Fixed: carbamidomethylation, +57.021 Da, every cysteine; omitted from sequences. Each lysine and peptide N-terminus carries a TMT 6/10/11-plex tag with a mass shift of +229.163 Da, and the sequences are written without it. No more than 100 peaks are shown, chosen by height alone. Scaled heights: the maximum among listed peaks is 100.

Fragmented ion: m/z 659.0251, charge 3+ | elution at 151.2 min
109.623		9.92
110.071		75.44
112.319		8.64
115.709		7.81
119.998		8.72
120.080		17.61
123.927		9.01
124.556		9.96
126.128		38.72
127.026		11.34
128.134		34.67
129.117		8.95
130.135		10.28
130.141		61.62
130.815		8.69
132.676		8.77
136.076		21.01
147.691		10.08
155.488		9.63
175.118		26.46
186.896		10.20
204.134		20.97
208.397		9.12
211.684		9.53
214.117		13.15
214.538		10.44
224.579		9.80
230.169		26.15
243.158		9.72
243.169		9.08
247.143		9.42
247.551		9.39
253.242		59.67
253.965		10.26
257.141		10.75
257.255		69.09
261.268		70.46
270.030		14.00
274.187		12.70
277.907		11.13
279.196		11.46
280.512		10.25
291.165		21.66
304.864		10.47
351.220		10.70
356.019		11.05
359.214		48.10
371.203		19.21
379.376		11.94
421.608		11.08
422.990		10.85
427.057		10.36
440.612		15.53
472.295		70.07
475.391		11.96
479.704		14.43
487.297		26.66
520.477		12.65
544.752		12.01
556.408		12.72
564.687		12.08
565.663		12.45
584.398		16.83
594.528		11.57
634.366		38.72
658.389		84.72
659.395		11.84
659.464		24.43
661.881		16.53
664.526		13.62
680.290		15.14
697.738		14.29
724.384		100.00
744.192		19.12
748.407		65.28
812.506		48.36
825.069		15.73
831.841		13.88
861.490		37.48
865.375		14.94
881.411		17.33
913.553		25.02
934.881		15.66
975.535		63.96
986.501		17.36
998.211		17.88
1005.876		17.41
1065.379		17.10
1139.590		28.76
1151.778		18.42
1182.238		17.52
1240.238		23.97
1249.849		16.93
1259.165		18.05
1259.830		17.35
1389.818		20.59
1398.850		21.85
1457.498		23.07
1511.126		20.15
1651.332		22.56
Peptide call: ELHDIYNLNFVNVR
Estimated confidence: 99%
Modifications: only the fixed ones
Chemical formula: C87[13C]4H140N23[15N]O25
Bond coverage: 10 of 13
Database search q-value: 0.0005
Species: Mytilus galloprovincialis
Fragment ions: 724.384 [b4], 110.071 [imm(H)], 472.295 [b2], 748.407 [y6], 975.535 [y8], 130.141 [reporter], 359.214 [b1], 126.128 [reporter], 634.366 [y5], 861.490 [y7], 128.134 [reporter], 487.297 [y4], 175.118 [y1], 230.169 [intact tag], 136.076 [imm(Y)], 371.203 [y3-17], 120.080 [imm(F)], 274.187 [y2], 130.135 [reporter]

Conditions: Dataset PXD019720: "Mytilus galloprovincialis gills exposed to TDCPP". The sample derives from Mytilus galloprovincialis. Sample details: run type: fraction series; material: gills; mixed conditions: control, solvent control (acetone) and TDCPP 10 µg/L at 7 and 28 days; extract: high pH reversed-phase peptide fraction; fraction: fraction 5. Protein digestion was performed with trypsin. Which instrument? LTQ Orbitrap Elite.